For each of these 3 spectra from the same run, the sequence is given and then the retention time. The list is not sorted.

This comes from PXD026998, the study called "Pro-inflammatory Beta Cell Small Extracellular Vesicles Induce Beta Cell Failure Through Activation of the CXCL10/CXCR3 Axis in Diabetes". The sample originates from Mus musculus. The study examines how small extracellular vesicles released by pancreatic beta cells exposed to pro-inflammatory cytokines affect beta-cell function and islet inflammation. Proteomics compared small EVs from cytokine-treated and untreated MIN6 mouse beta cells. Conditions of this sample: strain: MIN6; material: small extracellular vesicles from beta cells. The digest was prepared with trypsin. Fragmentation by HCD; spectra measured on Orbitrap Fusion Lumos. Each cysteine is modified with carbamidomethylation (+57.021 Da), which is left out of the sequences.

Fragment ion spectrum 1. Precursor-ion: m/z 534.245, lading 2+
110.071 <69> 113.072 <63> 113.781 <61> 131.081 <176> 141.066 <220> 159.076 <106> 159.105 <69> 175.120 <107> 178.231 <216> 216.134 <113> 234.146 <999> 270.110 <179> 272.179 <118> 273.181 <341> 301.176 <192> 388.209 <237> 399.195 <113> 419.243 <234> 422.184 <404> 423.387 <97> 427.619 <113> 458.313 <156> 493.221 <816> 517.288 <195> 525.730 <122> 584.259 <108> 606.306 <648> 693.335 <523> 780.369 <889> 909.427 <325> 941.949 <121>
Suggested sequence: GTESSLASCR (confidence 99%)
Peak labels: y1 (175.120); y3 (422.184); y4 (493.221); y5 (606.306); y6 (693.335); y7 (780.369); b2 (159.076); b2-18 (141.066); b3-18 (270.110); a2 (131.081); p-17(2+) (525.730)
Elution time: 24.3 minutes

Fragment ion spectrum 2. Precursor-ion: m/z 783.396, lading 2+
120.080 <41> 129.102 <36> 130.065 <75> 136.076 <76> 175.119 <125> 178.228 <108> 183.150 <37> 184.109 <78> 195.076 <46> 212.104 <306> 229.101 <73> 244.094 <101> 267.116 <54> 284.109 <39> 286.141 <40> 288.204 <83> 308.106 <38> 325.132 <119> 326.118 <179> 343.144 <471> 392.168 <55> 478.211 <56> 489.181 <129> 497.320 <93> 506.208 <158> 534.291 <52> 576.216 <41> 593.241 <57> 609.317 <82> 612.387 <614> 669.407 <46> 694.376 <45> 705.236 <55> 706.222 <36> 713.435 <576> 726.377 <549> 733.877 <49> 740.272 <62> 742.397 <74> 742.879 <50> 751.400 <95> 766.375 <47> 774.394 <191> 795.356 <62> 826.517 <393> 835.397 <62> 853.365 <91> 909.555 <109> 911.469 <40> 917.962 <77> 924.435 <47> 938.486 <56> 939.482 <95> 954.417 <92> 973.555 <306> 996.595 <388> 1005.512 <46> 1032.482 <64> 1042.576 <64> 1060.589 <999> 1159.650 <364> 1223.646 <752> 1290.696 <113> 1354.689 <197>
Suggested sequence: NPMYSM(ox)ITPNILR (confidence 99%)
Peak labels: y1 (175.119); y2 (288.204); y5 (612.387); y6 (713.435); y7 (826.517); y8 (973.555); y9 (1060.589); y10 (1223.646); y11 (1354.689); y12(2+) (726.377); b2 (212.104); b3 (343.144); b4 (506.208); b5 (593.241); b6 (740.272); b7 (853.365); b8 (954.417); y4-18 (497.320); y8-64 (909.555); y9-18 (1042.576); y10-64 (1159.650); y11-64 (1290.696); y12-64(2+) (694.376); b2-17 (195.076); b3-18 (325.132); b3-17 (326.118); b4-17 (489.181); b5-17 (576.216); a2 (184.109); a4 (478.211); p-64(2+) (751.400); p-18(2+) (774.394); internal-PM (229.101); internal-PMY (392.168); immonium Y (136.076)
Elution time: 72.3 minutes

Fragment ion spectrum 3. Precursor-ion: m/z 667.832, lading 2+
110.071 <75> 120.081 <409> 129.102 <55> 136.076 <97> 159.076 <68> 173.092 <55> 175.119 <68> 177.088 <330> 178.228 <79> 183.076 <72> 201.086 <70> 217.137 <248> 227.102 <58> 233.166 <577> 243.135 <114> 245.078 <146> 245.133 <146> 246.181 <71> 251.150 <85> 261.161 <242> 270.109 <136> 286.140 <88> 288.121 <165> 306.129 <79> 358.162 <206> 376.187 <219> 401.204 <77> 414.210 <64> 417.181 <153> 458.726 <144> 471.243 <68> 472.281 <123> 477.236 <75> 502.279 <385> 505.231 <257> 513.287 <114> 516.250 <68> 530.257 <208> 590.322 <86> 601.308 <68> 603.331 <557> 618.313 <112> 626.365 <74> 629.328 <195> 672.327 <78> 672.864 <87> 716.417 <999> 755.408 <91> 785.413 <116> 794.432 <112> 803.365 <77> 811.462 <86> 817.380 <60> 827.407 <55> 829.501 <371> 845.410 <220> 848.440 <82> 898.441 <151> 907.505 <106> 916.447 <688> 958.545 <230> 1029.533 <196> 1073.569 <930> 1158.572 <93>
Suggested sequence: MLDGIVTDAIEAS (confidence 99%)
Peak labels: y2 (177.088); y3 (306.129); b2 (245.133); b4 (417.181); b6 (629.328); b8 (845.410); b9 (916.447); b10 (1029.533); b11 (1158.572); y2-18 (159.076); y3-18 (288.121); y4-18 (401.204); b8-18 (827.407); b9-18 (898.441); a2 (217.137); internal-LDG (286.140)
Elution time: 82.1 minutes